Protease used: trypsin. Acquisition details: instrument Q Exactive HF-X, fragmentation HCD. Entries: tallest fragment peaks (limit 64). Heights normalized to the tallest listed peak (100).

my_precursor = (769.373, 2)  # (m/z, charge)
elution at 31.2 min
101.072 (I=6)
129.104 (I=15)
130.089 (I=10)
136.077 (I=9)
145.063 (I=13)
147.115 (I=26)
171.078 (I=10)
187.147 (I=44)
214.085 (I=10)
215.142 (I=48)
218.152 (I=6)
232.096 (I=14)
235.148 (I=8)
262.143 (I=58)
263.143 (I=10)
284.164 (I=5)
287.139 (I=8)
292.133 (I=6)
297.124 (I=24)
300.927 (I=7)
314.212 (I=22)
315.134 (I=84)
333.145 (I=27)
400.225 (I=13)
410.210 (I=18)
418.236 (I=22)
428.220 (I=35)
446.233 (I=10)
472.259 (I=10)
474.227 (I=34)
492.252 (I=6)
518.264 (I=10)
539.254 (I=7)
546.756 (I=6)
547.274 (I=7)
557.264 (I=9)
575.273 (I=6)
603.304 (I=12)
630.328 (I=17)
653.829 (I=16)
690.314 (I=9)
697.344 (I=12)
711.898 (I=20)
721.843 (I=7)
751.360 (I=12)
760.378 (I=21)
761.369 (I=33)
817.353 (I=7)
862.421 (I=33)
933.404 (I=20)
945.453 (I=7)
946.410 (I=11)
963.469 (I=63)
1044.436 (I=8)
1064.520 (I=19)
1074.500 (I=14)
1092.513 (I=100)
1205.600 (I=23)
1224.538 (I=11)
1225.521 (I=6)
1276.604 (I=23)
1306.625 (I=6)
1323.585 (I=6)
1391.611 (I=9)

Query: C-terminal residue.
That is lysine (K).

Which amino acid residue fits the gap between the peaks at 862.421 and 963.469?
Gap: 101.048 | Match: threonine (T) | Residue mass: 101.048

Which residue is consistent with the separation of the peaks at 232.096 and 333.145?
The residue matching the gap of 101.049 is threonine (T), residue mass 101.048.

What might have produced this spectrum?
  SGSTIETTMRPDDK	almost certain, 99%

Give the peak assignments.
* 147.115 = y1 +K
* 262.143 = y2 +D
* 474.227 = y4 +PD
* 630.328 = y5 +R
* 761.369 = y6 +M
* 862.421 = y7 +T
* 963.469 = y8 +T
* 1092.513 = y9 +E
* 546.756 = y9^2
* 1205.600 = y10 +I
* 603.304 = y10^2
* 653.829 = y11^2 +T
* 697.344 = y12^2 +S
* 145.063 = b2 +SG
* 232.096 = b3 +S
* 333.145 = b4 +T
* 446.233 = b5 +I
* 575.273 = b6 +E
* 1064.520 = b10
* 1276.604 = b12 +PD
* 129.104 = y1-18
* 130.089 = y1-17
* 945.453 = y8-18
* 1074.500 = y9-18
* 214.085 = b3-18
* 315.134 = b4-18
* 428.220 = b5-18
* 557.264 = b6-18
* 418.236 = a5
* 187.147 = internal TI-28
* 215.142 = internal TI

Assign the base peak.
What appears at m/z 1092.513 is y9, namely the last 9 residues (ETTMRPDDK), charge 1+.

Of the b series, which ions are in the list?
b2, b3, b4, b5, b6, b10 and b12.

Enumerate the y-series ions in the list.
y1, y2, y4, y5, y6, y7, y8, y9, y10, y11 and y12.

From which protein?
Elongation factor P (efp, A0A1D2LCJ3, Brochothrix thermosphacta), residues 46 to 59.